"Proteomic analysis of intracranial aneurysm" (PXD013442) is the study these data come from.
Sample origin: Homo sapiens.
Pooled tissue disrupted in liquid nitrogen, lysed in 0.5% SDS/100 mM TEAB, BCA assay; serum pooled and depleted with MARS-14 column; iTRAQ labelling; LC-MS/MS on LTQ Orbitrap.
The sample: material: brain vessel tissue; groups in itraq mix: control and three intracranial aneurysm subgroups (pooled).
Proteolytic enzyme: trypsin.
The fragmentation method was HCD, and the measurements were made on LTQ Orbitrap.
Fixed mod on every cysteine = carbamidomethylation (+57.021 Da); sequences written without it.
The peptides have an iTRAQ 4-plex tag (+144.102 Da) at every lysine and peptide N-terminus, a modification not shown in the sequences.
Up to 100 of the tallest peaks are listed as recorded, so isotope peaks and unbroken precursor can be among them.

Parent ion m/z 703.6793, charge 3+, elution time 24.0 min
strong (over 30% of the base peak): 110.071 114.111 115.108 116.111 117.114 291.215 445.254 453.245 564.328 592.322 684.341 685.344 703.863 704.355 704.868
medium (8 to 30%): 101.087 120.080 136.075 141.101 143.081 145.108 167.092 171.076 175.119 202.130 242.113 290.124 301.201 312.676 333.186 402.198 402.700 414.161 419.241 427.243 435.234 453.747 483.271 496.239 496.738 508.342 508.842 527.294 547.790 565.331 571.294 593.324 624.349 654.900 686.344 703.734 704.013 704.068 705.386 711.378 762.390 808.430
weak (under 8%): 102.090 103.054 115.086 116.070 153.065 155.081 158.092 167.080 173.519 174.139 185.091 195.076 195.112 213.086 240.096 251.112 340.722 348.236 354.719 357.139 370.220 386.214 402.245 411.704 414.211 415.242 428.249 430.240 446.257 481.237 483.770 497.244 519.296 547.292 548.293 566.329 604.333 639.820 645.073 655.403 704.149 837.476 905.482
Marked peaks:
m/z 175.119: y1
m/z 386.214: y4
m/z 571.294: y6
m/z 684.341: y7
m/z 496.239: y10^2+
m/z 202.130: b1
m/z 301.201: b2
m/z 445.254: b4
m/z 592.322: b5
m/z 762.390: b7
m/z 158.092: y1-NH3
m/z 370.220: b3-H2O
m/z 427.243: b4-H2O
m/z 174.139: a1
m/z 564.328: a5
m/z 242.113: internal P[Oxidation]GA
m/z 357.139: internal P[Oxidation]GAD
m/z 414.161: internal P[Oxidation]GADG
m/z 110.071: imm. H
m/z 120.080: imm. F
m/z 145.108: intact tag
m/z 114.111: reporter
m/z 115.108: reporter
m/z 116.111: reporter
m/z 117.114: reporter
m/z 428.249: b4-H2O M+1
m/z 446.257: b4 M+1
m/z 496.738: y10^2+ M+1
m/z 497.244: y10^2+ M+2
m/z 565.331: a5 M+1
m/z 593.324: b5 M+1
m/z 685.344: y7 M+1
m/z 686.344: y7 M+2
Rank 1: GVSGFP[Oxidation]GADGIP[Oxidation]GHP[Oxidation]GQGGPR (0.70)
Precursor neutral mass: 2108.016 Da